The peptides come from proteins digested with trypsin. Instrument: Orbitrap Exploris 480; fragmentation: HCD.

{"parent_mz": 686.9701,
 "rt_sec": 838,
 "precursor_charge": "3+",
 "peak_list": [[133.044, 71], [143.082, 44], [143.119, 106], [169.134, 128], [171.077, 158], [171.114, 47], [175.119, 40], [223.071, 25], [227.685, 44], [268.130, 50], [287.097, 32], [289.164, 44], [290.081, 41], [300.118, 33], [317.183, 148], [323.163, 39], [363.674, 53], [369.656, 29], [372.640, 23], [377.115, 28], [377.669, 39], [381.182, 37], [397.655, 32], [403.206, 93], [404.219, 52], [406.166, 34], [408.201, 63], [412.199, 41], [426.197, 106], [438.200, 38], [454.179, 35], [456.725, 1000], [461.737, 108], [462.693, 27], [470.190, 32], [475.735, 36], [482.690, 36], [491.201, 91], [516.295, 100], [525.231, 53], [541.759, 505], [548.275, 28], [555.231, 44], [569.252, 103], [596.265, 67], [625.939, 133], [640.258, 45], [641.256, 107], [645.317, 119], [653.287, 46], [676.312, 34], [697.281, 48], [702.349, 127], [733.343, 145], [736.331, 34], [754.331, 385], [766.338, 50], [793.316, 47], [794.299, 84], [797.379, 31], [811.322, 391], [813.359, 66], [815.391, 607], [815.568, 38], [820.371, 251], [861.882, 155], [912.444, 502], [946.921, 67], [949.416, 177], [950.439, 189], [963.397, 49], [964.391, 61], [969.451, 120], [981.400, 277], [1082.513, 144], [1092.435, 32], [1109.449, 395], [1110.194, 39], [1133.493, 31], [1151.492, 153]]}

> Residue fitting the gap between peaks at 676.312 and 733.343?
Difference 57.031, in line with glycine (G) (residue mass 57.021).

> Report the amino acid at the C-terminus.
R (arginine).

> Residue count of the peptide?
Its length is 19 residues.

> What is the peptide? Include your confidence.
{"IGTHC(+57.02)GQPVC(+57.02)ESGC(+57.02)LNGGR": "99%"}

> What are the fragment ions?
y10: 1109.45
b7: 754.33
y8: 820.37
b9: 950.44
y9: 949.42
y7: 733.34
a2: 143.12
b8(2+): 426.20
b5: 569.25
y5: 516.30
y4: 403.21
imm. C(cam): 133.04
y18-H2O(2+): 964.39
b2: 171.11
y12(2+): 653.29
y3: 289.16
y10(2+): 555.23
y1: 175.12
b7(2+): 377.67
b9(2+): 475.74
b7-H2O: 736.33
y6: 676.31
y10-NH3: 1092.44
C(+57.02)ES internal: 377.12

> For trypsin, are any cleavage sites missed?
No.

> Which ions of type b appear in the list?
b2, b5, b7, b8 and b9.

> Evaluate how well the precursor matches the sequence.
m/z calculated: 686.9683. Resulting error: +2.7 ppm.